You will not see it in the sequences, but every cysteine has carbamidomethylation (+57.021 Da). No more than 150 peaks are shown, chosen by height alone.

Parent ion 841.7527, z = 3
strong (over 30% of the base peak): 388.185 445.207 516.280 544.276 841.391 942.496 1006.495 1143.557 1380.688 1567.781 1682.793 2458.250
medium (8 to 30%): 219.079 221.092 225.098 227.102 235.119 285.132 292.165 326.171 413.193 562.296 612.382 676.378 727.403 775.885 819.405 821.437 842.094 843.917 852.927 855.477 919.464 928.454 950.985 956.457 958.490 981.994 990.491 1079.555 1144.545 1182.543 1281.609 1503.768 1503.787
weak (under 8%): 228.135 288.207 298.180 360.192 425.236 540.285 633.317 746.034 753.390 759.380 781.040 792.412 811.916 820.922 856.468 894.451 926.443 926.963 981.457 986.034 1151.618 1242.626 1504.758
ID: [-17.0265]-QLYGVQFHPEVVHSQDGM[+15.9949]ALIR
Probability: 0.99
Alternative assignments: none close
Elemental formula: C113H171N31O33S
Error: -0.5 ppm
Bonds covered: 12 of 21
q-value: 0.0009
From protein: GMP synthase [glutamine-hydrolyzing] (guaA, B1XLR5)
Neutral mass: 2522.236 Da
Residues whose order the peaks leave open: Q1-Y3, Q6-F7, P9-E10, Q15-D16, G17-L20, I21-R22
Peak labels: 445.207 [b4], 1006.495 [y9], 388.185 [b3], 942.496 [y9-CH4SO], 1567.781 [y14], 1380.688 [b12], 544.276 [b5], 516.280 [a5], 1143.557 [y10], 1503.787 [y14-CH4SO], 1281.609 [b11], 956.457 [b8], 1079.555 [y10-CH4SO], 612.382 [y6-CH4SO], 676.378 [y6], 326.171 [int. PEV], 919.464 [y8], 219.079 [int. M[+15.9949]A], 819.405 [b7], 413.193 [int. QFH], 562.296 [int. PEVVH], 1182.543 [b10], 843.917 [y15-H2O^2], 958.490 [y17-CH4SO^2], 727.403 [y7-CH4SO], 235.119 [int. HP], 990.491 [y17^2], 227.102 [int. PE], 221.092 [int. YG], 775.885 [y14-NH3^2], 285.132 [int. FH], 225.098 [int. HS], 852.927 [y15^2], 820.922 [y15-CH4SO^2], 228.135 [int. VQ], 1242.626 [y11], 425.236 [int. PEVV], 759.380 [b13^2], 360.192 [a3], 288.207 [y2]

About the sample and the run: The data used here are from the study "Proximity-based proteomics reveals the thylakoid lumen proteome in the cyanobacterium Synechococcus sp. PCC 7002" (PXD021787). The study's record names Synechococcus sp. and Picosynechococcus sp. PCC 7002. Recorded for this sample: strain: PCC 7002; material: cells; medium: A+ medium, 37 °C, continuous light; treatment: biotin-phenol 2.5 mM 30 min then H2O2 10 mM 1 min (APEX2 labelling); extract: streptavidin enrichment of biotinylated proteins, on-bead trypsin digest. Proteins were cut into peptides with trypsin. These spectra were measured on Q Exactive HF-X. Where isotope peaks gave a fragment's charge, it was converted to its singly charged m/z.